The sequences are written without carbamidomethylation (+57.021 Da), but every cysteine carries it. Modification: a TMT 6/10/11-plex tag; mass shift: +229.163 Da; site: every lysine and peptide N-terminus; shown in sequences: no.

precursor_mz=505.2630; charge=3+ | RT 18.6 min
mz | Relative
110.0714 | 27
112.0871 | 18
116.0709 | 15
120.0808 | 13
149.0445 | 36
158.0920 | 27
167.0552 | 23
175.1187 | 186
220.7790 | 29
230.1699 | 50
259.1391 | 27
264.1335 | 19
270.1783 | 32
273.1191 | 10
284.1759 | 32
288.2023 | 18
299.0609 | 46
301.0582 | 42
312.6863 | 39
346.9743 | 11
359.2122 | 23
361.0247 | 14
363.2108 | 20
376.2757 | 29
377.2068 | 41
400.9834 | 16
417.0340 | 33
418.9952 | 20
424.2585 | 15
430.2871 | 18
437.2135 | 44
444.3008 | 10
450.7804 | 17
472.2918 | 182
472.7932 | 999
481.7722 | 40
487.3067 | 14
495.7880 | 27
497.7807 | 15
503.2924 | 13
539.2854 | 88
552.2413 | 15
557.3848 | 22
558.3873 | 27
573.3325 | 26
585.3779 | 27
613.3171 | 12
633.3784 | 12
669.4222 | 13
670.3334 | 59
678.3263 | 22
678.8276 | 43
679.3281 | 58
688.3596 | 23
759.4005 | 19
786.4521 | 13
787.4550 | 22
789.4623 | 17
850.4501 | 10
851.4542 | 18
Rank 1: MKEDDFDR
Conf.: high, 98%
Runners-up: none found
Modified residues: only the fixed ones
Formula: C59[13C]8H106N14[15N]2O21S
Matched intensity: 20%
Bonds covered: 4 of 7
Observed mass: 1512.767 Da
Order not fixed by the main ion series: M1-E3, F6-D7
Annotation:
* 175.12 = y1
* 437.21 = y3
* 552.24 = y4
* 424.26 = b3(2+)
* 481.77 = b4(2+)
* 539.29 = b5(2+)
* 670.33 = b7(2+)
* 158.09 = y1-NH3
* 273.12 = y2-NH3
* 112.09 = Imm-R-NH3
* 120.08 = Imm-F
* 230.17 = tag ion

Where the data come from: Source species: Oceanidesulfovibrio marinus. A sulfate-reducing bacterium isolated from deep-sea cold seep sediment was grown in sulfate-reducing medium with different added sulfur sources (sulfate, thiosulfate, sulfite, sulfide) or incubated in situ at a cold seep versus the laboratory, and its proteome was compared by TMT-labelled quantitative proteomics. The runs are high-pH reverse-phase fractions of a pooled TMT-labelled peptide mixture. Sample conditions: run type: fraction series; strain: CS1; material: cells. Digested with trypsin. Measured on Q Exactive Plus (HCD).